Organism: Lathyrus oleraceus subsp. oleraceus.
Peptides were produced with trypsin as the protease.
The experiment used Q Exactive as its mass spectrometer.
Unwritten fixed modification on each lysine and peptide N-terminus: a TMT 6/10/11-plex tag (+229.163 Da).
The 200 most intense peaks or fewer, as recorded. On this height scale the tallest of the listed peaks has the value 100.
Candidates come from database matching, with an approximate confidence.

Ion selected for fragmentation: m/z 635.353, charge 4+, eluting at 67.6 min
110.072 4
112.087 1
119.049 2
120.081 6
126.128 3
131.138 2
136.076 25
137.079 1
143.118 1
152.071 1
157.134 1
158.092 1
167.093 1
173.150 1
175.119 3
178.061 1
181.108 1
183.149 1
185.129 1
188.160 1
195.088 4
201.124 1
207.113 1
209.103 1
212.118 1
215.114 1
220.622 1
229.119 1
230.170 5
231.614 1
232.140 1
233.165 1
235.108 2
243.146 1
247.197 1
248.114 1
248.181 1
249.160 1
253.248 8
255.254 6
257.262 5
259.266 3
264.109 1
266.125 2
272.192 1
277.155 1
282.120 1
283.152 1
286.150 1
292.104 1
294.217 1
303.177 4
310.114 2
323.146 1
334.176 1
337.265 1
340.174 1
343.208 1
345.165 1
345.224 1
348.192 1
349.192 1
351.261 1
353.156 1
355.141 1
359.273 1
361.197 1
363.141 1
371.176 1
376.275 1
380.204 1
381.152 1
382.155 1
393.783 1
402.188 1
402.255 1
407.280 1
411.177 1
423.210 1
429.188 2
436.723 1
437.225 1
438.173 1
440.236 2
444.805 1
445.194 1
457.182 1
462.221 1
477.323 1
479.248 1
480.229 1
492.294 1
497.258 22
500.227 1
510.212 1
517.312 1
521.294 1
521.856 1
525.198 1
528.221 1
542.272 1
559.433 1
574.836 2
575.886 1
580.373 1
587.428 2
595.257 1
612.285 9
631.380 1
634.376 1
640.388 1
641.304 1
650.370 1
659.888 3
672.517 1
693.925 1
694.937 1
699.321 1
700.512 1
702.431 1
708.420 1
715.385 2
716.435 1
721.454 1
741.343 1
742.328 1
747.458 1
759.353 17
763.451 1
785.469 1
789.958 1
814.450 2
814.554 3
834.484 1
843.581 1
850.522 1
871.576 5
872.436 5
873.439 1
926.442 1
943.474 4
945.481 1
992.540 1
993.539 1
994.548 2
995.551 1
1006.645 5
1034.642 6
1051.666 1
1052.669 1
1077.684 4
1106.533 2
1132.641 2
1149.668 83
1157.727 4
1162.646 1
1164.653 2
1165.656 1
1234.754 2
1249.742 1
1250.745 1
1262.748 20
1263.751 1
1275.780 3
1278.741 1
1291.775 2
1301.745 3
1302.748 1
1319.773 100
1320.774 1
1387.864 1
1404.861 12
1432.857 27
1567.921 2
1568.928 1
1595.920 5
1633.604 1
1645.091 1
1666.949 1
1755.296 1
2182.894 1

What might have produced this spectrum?
KLNGYDLGLYAIFDGHAGR (99%)

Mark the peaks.
- 1319.773: b8
- 1149.668: b6
- 1432.857: b9
- 136.076: immonium Y
- 497.258: y5
- 1262.748: b7
- 759.353: y7
- 1404.861: a9
- 612.285: y6
- 120.081: immonium F
- 1034.642: b5
- 1006.645: a5
- 871.576: b4
- 1595.920: b10
- 872.436: y8
- 230.170: cleaved tag
- 110.072: immonium H
- 303.177: y3
- 943.474: y9
- 195.088: int GH
- 814.554: b3
- 126.128: reporter ion
- 175.119: y1
- 1291.775: a8
- 1132.641: b6-NH3
- 1234.754: a7
- 1567.921: a10
- 440.236: y4
- 310.114: int DGH
- 235.108: int YA
- 1106.533: y10
- 266.125: int GHA
- 587.428: b1
- 131.138: reporter ion
- 207.113: int YA-CO
- 157.134: int AI-CO
- 457.182: int FDGH
- 209.103: int HA
- 232.140: y2
- 167.093: int GH-CO
- 480.229: y5-NH3
- 1666.949: b11
- 158.092: y1-NH3
- 220.622: y4²⁺
- 843.581: a4
- 381.152: int DGHA
- 700.512: b2
- 559.433: a1
- 595.257: y6-NH3
- 672.517: a2
- 286.150: y3-NH3
- 294.217: b1²⁺
- 249.160: int LY-CO
- 423.210: y4-NH3
- 112.087: immonium R-NH3
- 137.079: immonium Y+i
- 742.328: y7-NH3
- 741.343: y7-H2O
- 277.155: int LY
- 181.108: int HA-CO
- 229.119: int DL
- 371.176: y7-H2O²⁺
- 185.129: int AI
- 436.723: y8²⁺
- 201.124: int DL-CO
- 215.114: y2-NH3
- 708.420: b9-NH3²⁺
- 348.192: int LYA
- 926.442: y9-NH3
- 334.176: int GLY
- 323.146: int GHAG
- 1263.751: b7+i
- 1568.928: a10+i
- 873.439: y8+i
- 382.155: int DGHA+i
- 1320.774: b8+i

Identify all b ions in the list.
b1, b2, b3, b4, b5, b6, b7, b8, b9, b10 and b11.

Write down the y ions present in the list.
y1, y2, y3, y4, y5, y6, y7, y8, y9 and y10.

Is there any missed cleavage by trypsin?
Yes; the enzyme missed 1, after K1.

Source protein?
protein-serine/threonine phosphatase (KIW84_072364, A0A9D4ZU94, Pisum sativum), residues 98 to 116.